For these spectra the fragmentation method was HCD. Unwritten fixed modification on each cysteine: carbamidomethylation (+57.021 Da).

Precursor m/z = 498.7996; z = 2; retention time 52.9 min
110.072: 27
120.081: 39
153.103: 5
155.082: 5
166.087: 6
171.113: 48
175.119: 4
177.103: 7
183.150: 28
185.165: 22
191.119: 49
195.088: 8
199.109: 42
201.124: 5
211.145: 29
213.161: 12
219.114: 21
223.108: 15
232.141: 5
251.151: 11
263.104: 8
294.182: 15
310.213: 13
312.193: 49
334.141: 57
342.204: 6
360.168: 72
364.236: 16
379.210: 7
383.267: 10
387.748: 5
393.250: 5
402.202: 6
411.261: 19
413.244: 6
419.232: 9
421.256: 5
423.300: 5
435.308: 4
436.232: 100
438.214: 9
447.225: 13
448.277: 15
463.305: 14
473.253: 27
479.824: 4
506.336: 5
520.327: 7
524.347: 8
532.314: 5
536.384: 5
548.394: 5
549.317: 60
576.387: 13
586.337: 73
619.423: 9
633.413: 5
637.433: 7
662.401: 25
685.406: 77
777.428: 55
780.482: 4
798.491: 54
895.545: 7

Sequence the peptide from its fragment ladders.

Since the precursor at m/z 498.7996 has charge 2+, its neutral mass is 995.585 Da.

y series, C-terminal end first, starting from the mass of water plus a proton (19.018):
y1 166.087: +147.069 = F
y2 223.108: +57.021 = G
y3 360.168: +137.060 = H
y4 473.253: +113.085 = L/I
y5 586.337: +113.084 = L/I
y6 685.406: +99.069 = V
y7 798.491: +113.085 = L/I
y8 895.545: +97.054 = P
Gap between the last y ion and the whole peptide (MH+): 101.05 = T

Starting from a proton (1.007), the b series reads from the N-terminus:
b2 199.109: +198.102 = possibly P + T (order not shown)
b3 312.193: +113.084 = L/I
b4 411.261: +99.068 = V
b5 524.347: +113.086 = L/I
b6 637.433: +113.086 = L/I
Difference between MH+ less water and the last b ion: 341.15 = an unresolved gap

The peptide matched here is TPLVLLHGF; its mass is calculated as 995.580 Da. These steps cannot tell L from I.

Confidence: firm, 99%
Fragment ions: y_1 = 166.087, y_2 = 223.108, y_3 = 360.168, y_4 = 473.253, y_5 = 586.337, y_6 = 685.406, y_7 = 798.491, y_8 = 895.545, y_8++ = 448.277, b_2 = 199.109, b_3 = 312.193, b_4 = 411.261, b_5 = 524.347, b_6 = 637.433, b_7++ = 387.748, b_3-H2O = 294.182, b_4-H2O = 393.250, b_5-H2O = 506.336, b_6-H2O = 619.423, a_2 = 171.113, a_4 = 383.267, int. PL-CO = 183.150, int. LV-CO = 185.165, int. HG = 195.088, int. PL = 211.145, int. LV = 213.161, int. LH = 251.151, int. PLV = 310.213, int. LLH = 364.236, int. LLHG = 421.256, int. PLVL = 423.300, int. VLLH = 463.305, int. PLVLL = 536.384, imm(H) = 110.072, imm(F) = 120.081
Probable second peptide in the scan: AFDLLGFGR (2+, m/z 498.27): y_1 = 175.119, b_2 = 219.114, y_2 = 232.141, b_3 = 334.141, y_3 = 379.210, y_4 = 436.232, b_4 = 447.225, y_5 = 549.317, y_6 = 662.401, y_7 = 777.428